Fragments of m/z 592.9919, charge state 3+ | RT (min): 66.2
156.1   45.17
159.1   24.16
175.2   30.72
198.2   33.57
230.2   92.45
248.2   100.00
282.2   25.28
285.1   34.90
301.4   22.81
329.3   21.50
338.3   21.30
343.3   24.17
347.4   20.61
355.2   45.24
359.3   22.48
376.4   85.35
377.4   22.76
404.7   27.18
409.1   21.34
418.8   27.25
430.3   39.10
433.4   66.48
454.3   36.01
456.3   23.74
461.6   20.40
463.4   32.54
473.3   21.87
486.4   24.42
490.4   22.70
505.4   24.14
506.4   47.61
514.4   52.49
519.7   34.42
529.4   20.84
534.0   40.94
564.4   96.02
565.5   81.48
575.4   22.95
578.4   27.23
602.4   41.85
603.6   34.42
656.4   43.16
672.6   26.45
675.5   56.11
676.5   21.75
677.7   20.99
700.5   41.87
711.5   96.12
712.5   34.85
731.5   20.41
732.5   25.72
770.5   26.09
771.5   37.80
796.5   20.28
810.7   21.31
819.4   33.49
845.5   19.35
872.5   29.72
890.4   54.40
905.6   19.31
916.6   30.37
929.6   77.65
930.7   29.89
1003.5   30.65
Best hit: (tmt)-GNLWATGHFMGK(tmt) (confidence 99%)
Molecular formula: C76[13C]8H127N19[15N]2O19S
Monoisotopic mass: 1775.9547 Da
Precursor error: -0.5 ppm
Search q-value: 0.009
Protein: Neuromedin-B (NMB, P08949)
Residues: 47-58
Neutral mass: 1775.954 Da
Residues whose order the peaks leave open: G1-L3
Matched peaks:
imm(W)	159.1
y1	376.4
y1 isotope	377.4
y2	433.4
b7-H2O^2+	456.3
a3	486.4
b3	514.4
b8^2+	534.0
y3	564.4
b4	700.5
y4	711.5
y4 isotope	712.5
b5	771.5
b6	872.5
y6	905.6
b7	929.6
b7 isotope	930.7

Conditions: The sample derives from Homo sapiens. Digest: trypsin. Precursors were fragmented using HCD; instrument: Orbitrap Fusion. Low-resolution MS/MS; allow 0.5 m/z on fragment masses.